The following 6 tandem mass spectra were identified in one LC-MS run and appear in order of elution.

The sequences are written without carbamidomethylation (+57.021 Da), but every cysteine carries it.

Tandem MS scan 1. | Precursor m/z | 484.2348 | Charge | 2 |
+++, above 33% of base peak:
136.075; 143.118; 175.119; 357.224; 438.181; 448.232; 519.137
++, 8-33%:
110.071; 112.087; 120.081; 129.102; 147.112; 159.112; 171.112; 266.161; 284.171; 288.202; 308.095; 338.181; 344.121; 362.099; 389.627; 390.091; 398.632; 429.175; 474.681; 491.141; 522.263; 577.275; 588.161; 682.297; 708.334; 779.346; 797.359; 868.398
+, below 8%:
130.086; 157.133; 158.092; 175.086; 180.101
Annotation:
| m/z | ion |
|---|---|
| 175.119 | y1+ |
| 522.263 | y4+ |
| 682.297 | y5+ |
| 868.398 | y7+ |
| 158.092 | y1-NH3+ |
| 159.112 | a2+ |
| 112.087 | imm(R-NH3) |
| 136.075 | imm(Y) |
Call: VSVCYPSR
Reliability: 90%
Competing matches: none
Chemical formula: C41H66N12O13S
Mass error: -4.4 ppm
Measured neutral mass: 966.455 Da
Order not shown by the fragments: S2-V3, Y5-S7

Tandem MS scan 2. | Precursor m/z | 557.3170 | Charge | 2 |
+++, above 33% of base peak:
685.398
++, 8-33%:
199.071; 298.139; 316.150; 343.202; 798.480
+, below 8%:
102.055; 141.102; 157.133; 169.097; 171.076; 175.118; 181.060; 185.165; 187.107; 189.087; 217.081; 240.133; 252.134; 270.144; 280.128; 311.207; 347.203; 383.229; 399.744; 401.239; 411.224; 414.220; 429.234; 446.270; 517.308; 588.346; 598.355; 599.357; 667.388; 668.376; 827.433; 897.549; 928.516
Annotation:
| m/z | ion |
|---|---|
| 175.118 | y1+ |
| 347.203 | y3+ |
| 446.270 | y4+ |
| 517.308 | y5+ |
| 588.346 | y6+ |
| 685.398 | y7+ |
| 343.202 | y7++ |
| 798.480 | y8+ |
| 399.744 | y8++ |
| 897.549 | y9+ |
| 217.081 | b2+ |
| 316.150 | b3+ |
| 429.234 | b4+ |
| 667.388 | y7-H2O+ |
| 668.376 | y7-NH3+ |
| 199.071 | b2-H2O+ |
| 298.139 | b3-H2O+ |
| 411.224 | b4-H2O+ |
| 102.055 | a1+ |
| 189.087 | a2+ |
| 401.239 | a4+ |
| 141.102 | PA-CO internal |
| 169.097 | PA internal |
| 187.107 | SV internal |
| 240.133 | PAA internal |
Call: ESVLPAAVTAR
Reliability: 99%
Competing matches: none
Chemical formula: C48H84N14O16
Mass error: +0.4 ppm
Measured neutral mass: 1112.619 Da
Order not shown by the fragments: E1-S2, T9-A10

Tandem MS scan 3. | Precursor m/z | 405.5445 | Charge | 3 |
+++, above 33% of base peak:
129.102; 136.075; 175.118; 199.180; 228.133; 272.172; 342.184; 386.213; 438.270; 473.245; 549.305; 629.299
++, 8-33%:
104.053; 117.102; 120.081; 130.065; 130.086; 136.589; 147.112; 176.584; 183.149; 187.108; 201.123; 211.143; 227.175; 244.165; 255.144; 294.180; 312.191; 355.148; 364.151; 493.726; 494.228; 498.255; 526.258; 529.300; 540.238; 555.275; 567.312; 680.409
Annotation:
| m/z | ion |
|---|---|
| 175.118 | y1+ |
| 272.172 | y2+ |
| 136.589 | y2++ |
| 386.213 | y3+ |
| 473.245 | y4+ |
| 342.184 | b3+ |
| 629.299 | b6+ |
| 255.144 | y2-NH3+ |
| 294.180 | PIT-H2O internal |
| 312.191 | PIT internal |
| 498.255 | PITAD internal |
| 104.053 | imm(M) |
Call: MPITADLSNPR
Reliability: 99%
Competing matches: none
Chemical formula: C51H87N15O17S
Mass error: -0.7 ppm
Measured neutral mass: 1213.612 Da
Order not shown by the fragments: M1-I3, T4-D6

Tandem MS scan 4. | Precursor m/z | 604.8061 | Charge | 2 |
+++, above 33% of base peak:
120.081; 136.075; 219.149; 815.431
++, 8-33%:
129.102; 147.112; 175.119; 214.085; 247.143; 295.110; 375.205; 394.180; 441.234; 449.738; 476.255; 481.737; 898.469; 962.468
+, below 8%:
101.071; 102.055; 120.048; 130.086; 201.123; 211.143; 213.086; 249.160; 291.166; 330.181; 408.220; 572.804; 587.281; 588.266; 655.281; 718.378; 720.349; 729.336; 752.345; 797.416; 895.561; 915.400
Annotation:
| m/z | ion |
|---|---|
| 147.112 | y1+ |
| 375.205 | y3+ |
| 476.255 | y4+ |
| 718.378 | y6+ |
| 815.431 | y7+ |
| 408.220 | y7++ |
| 962.468 | y8+ |
| 481.737 | y8++ |
| 247.143 | b2+ |
| 394.180 | b3+ |
| 129.102 | y1-H2O+ |
| 130.086 | y1-NH3+ |
| 587.281 | y5-H2O+ |
| 588.266 | y5-NH3+ |
| 797.416 | y7-H2O+ |
| 898.469 | y8-CH4SO+ |
| 449.738 | y8-CH4SO++ |
| 330.181 | b3-CH4SO+ |
| 219.149 | a2+ |
| 572.804 | p-CH4SO++ |
| 211.143 | PL internal |
| 295.110 | FM(ox) internal |
| 441.234 | PLET internal |
| 102.055 | imm(E) |
| 120.081 | imm(F) |
Call: VFM(ox)PLETPMK
Reliability: 99%
Competing matches: none
Chemical formula: C55H89N11O15S2
Mass error: -0.4 ppm
Measured neutral mass: 1207.598 Da
Order not shown by the fragments: V1-F2, L5-E6, P8-M9

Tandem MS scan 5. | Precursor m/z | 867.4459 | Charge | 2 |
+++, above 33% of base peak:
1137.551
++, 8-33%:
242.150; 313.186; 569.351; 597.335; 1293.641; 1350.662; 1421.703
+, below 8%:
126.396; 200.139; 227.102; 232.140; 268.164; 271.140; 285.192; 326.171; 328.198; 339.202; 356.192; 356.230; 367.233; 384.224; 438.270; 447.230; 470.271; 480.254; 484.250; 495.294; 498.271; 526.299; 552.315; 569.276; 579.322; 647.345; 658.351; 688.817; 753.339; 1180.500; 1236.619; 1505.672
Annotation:
| m/z | ion |
|---|---|
| 232.140 | y2+ |
| 447.230 | y5+ |
| 647.345 | y7+ |
| 1137.551 | y11+ |
| 569.276 | y11++ |
| 1236.619 | y12+ |
| 1293.641 | y13+ |
| 1350.662 | y14+ |
| 1421.703 | y15+ |
| 242.150 | b3+ |
| 313.186 | b4+ |
| 384.224 | b5+ |
| 498.271 | b7+ |
| 597.335 | b8+ |
| 480.254 | b7-H2O+ |
| 579.322 | b8-H2O+ |
| 285.192 | a4+ |
| 356.230 | a5+ |
| 470.271 | a7+ |
Call: AGLAAGGVPTYESLGGTGR
Reliability: 99%
Competing matches: none
Chemical formula: C74H120N22O26
Mass error: +1.6 ppm
Measured neutral mass: 1732.877 Da
Order not shown by the fragments: A1-L3, P9-E12, S13-L14, G15-T17, G18-R19

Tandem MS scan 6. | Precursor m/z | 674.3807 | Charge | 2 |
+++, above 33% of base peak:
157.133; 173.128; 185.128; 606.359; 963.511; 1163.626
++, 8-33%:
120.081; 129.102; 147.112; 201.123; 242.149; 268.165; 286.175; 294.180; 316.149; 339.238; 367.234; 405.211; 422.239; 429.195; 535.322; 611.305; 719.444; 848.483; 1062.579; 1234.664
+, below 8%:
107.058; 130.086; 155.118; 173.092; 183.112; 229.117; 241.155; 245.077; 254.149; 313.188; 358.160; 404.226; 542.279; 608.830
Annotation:
| m/z | ion |
|---|---|
| 147.112 | y1+ |
| 294.180 | y2+ |
| 422.239 | y3+ |
| 535.322 | y4+ |
| 606.359 | y5+ |
| 719.444 | y6+ |
| 848.483 | y7+ |
| 963.511 | y8+ |
| 1062.579 | y9+ |
| 1163.626 | y10+ |
| 1234.664 | y11+ |
| 185.128 | b2+ |
| 286.175 | b3+ |
| 129.102 | y1-H2O+ |
| 130.086 | y1-NH3+ |
| 404.226 | y3-H2O+ |
| 405.211 | y3-NH3+ |
| 608.830 | y11-H2O++ |
| 268.165 | b3-H2O+ |
| 367.234 | b4-H2O+ |
| 611.305 | b6-H2O+ |
| 157.133 | a2+ |
| 173.092 | AT internal |
| 173.128 | TV-CO internal |
| 183.112 | TV-H2O internal |
| 201.123 | TV internal |
| 242.149 | LQ internal |
| 245.077 | DE internal |
| 313.188 | ALQ internal |
| 316.149 | TVD internal |
| 358.160 | DEI internal |
| 429.195 | DEIA internal |
| 120.081 | imm(F) |
Call: LATVDEIALQFK
Reliability: 99%
Competing matches: none
Chemical formula: C62H102N14O19
Mass error: +1.7 ppm
Measured neutral mass: 1346.747 Da
Order not shown by the fragments: none

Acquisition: The sample was sourced from Marchantia polymorpha. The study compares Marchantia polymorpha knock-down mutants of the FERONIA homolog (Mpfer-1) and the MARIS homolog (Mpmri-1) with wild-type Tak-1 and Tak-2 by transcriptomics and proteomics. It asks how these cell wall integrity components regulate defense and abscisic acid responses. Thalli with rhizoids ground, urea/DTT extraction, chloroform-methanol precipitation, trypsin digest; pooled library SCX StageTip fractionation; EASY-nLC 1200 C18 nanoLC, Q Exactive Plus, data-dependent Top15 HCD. Conditions of this sample: run type: fraction series; material: thallus with rhizoids; pooled conditions: Tak-1, Tak-2, Mpfer-1, Mpmri-1; extract: strong cation exchange fractionation; fraction: SCX fraction 5. Enzyme: trypsin. Run on Q Exactive Plus, fragmented with HCD.